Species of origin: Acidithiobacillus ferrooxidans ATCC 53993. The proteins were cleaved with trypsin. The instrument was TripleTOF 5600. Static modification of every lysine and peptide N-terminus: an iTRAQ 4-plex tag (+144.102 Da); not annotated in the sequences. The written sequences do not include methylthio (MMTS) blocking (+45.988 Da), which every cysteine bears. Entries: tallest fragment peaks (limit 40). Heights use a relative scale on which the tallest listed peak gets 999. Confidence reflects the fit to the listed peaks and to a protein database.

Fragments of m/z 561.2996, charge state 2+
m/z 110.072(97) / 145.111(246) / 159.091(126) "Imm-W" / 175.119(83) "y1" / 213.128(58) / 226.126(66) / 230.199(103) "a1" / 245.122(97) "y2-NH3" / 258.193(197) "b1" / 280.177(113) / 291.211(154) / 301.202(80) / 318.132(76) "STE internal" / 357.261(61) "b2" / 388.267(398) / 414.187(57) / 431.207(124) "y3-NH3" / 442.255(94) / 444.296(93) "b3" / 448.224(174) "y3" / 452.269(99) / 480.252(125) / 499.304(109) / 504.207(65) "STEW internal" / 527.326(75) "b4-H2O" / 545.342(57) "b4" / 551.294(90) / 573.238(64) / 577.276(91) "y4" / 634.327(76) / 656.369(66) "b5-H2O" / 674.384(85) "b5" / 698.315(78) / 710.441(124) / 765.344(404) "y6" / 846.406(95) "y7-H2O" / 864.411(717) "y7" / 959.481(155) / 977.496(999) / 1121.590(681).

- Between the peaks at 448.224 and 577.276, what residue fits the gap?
  The step is 129.052; glutamate (E) has residue mass 129.043 and matches it.

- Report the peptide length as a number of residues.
  8 amino acid residues.

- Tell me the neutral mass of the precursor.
  Result 1120.585 Da; calc: (m/z − 1.00728) × 2.

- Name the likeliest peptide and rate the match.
  LVSTEWSR
Confidence: confident

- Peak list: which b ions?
  b1, b2, b3, b4 and b5.

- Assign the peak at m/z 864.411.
  The signal at m/z 864.411 is annotated y7: the last 7 residues (VSTEWSR), charge 1+.

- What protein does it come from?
  VWA domain-containing protein (DN052_07800, A0A2W1K3Z1), residues 372 to 379 (shared; other genes: 1).